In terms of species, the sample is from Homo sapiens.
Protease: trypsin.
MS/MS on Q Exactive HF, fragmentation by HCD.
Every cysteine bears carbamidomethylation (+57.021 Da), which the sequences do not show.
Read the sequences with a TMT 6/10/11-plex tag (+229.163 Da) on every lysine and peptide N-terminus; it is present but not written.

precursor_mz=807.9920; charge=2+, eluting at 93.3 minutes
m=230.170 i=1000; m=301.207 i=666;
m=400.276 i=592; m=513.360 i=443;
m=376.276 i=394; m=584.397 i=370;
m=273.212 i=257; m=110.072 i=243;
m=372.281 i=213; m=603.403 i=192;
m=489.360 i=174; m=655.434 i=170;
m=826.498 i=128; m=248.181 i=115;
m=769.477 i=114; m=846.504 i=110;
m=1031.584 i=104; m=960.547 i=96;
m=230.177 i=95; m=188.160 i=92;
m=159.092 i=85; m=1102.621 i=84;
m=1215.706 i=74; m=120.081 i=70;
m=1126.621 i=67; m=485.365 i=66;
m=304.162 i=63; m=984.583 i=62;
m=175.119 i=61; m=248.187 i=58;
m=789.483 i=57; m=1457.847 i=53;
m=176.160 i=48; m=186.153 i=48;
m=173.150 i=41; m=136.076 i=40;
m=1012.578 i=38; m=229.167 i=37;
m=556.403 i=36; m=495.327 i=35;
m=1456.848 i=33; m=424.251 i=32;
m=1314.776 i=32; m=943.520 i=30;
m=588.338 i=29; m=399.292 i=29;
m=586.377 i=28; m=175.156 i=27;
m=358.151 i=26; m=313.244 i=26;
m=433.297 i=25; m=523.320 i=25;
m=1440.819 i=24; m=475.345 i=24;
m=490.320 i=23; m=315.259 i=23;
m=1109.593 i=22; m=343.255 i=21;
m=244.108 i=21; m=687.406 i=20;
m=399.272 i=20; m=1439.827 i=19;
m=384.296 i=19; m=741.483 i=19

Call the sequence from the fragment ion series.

A neutral mass of 1613.969 Da follows from the precursor at m/z 807.9920 with charge 2+.

For the y series, read from the C-terminus and start from water plus a proton (19.018):
y1 376.276: +357.258 = K(+229.16)
y2 489.360: +113.084 = L/I
y3 603.403: +114.043 = N
y4 789.483: +186.080 = W
y5 846.504: +57.021 = G
y6 960.547: +114.043 = N
y7 1031.584: +71.037 = A
y8 1102.621: +71.037 = A
y9 1215.706: +113.085 = L/I
y10 1314.776: +99.070 = V
Remainder from the last y ion to MH+: 300.20 = A with the terminal +229.16

The b-ion series, read from the N-terminus, with a start of 1.007 (one proton):
b1 301.207: +300.200 = A with the terminal +229.16
b2 400.276: +99.069 = V
b3 513.360: +113.084 = L/I
b4 584.397: +71.037 = A
b5 655.434: +71.037 = A
b6 769.477: +114.043 = N
b7 826.498: +57.021 = G
b8 1012.578: +186.080 = W
b9 1126.621: +114.043 = N
Going from the last b ion to the whole peptide (MH+ minus water): 470.35 = a gap, perhaps K(+229.16) + L/I

The matching peptide is AVLAANGWNLK; 1613.966 Da is its calculated mass. Note that the steps do not separate L from I.

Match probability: 99%
Matched peaks:
159.092: imm W
230.170: tag ion
244.108: internal GW
273.212: a1
301.207: b1
358.151: internal NGW
372.281: a2
376.276: y1
400.276: b2
485.365: a3
489.360: y2
513.360: b3
556.403: a4
584.397: b4
586.377: y3-17
603.403: y3
655.434: b5
741.483: a6
769.477: b6
789.483: y4
826.498: b7
846.504: y5
943.520: y6-17
960.547: y6
984.583: a8
1012.578: b8
1031.584: y7
1102.621: y8
1109.593: b9-17
1126.621: b9
1215.706: y9
1314.776: y10